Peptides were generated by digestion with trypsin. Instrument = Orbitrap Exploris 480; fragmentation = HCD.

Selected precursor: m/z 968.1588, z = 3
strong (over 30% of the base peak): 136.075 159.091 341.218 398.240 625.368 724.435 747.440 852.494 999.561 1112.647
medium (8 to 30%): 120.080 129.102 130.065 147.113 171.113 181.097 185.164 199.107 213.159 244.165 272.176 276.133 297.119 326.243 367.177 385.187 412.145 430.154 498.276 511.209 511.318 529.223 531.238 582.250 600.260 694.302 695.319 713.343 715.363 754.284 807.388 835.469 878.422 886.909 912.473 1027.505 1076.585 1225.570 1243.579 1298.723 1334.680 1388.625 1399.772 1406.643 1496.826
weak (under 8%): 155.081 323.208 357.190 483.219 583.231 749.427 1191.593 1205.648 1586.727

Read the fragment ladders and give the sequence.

The precursor ion (m/z 968.1588, charge 3+) has a neutral mass of 2901.455 Da.

y ions: C-terminus first, starting mass water plus a proton (19.018):
y1 147.113: +128.095 = K
y2 244.165: +97.052 = P
y3 341.218: +97.053 = P
y4 398.240: +57.022 = G
y5 511.318: +113.078 = L/I
y6 625.368: +114.050 = N
y7 724.435: +99.067 = V
y8 852.494: +128.059 = Q
y9 999.561: +147.067 = F
y10 1112.647: +113.086 = L/I
y11 1298.723: +186.076 = W
y12 1399.772: +101.049 = T
y13 1496.826: +97.054 = P
Whole peptide (MH+) minus the last y ion: 1405.64 = a stretch that the mass alone does not identify

b ions: N-terminus first, starting mass one proton (1.007):
b? 430.154: +429.147 = a stretch that the mass alone does not identify
b? 529.223: +99.069 = V
b? 600.260: +71.037 = A
b? 713.343: +113.083 = L/I
b? 912.473: +199.130 = a gap (could be A + K, in either order)
b? 1027.505: +115.032 = D
b? 1243.579: +216.074 = a gap (could be D + T, or E + S, in either order)
b? 1406.643: +163.064 = Y

So far the sequence reads [429.147 Da]VAL[199.130 Da]D[216.074 Da]YPTWLFQVNLGPPK, with masses in place of the unread parts. I and L are not distinguished.

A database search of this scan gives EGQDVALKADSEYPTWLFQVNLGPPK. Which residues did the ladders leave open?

The gap of 429.147 is EGQD, calculated 429.150.
The gap of 199.130 is KA, calculated 199.132.
The gap of 216.074 is SE, calculated 216.075.
Whole peptide: calculated 2901.455 Da, measured 2901.455.

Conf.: 99%
Matched peaks: 147.113 -> y1; 244.165 -> y2; 341.218 -> y3; 171.113 -> y3++; 398.240 -> y4; 511.318 -> y5; 625.368 -> y6; 724.435 -> y7; 852.494 -> y8; 999.561 -> y9; 1112.647 -> y10; 1298.723 -> y11; 1399.772 -> y12; 1496.826 -> y13; 430.154 -> b4; 529.223 -> b5; 600.260 -> b6; 713.343 -> b7; 912.473 -> b9; 1027.505 -> b10; 1243.579 -> b12; 1406.643 -> b13; 129.102 -> y1-H2O; 323.208 -> y3-H2O; 835.469 -> y8-NH3; 297.119 -> b3-H2O; 412.145 -> b4-H2O; 511.209 -> b5-H2O; 582.250 -> b6-H2O; 583.231 -> b6-NH3; 1225.570 -> b12-H2O; 1388.625 -> b13-H2O; 1586.727 -> b15-H2O; 886.909 -> b16-H2O++; 155.081 -> internal-GP; 181.097 -> internal-PT-H2O; 199.107 -> internal-PT; 276.133 -> internal-FQ; 367.177 -> internal-PTW-H2O; 385.187 -> internal-PTW; 120.080 -> Imm-F; 136.075 -> Imm-Y; 159.091 -> Imm-W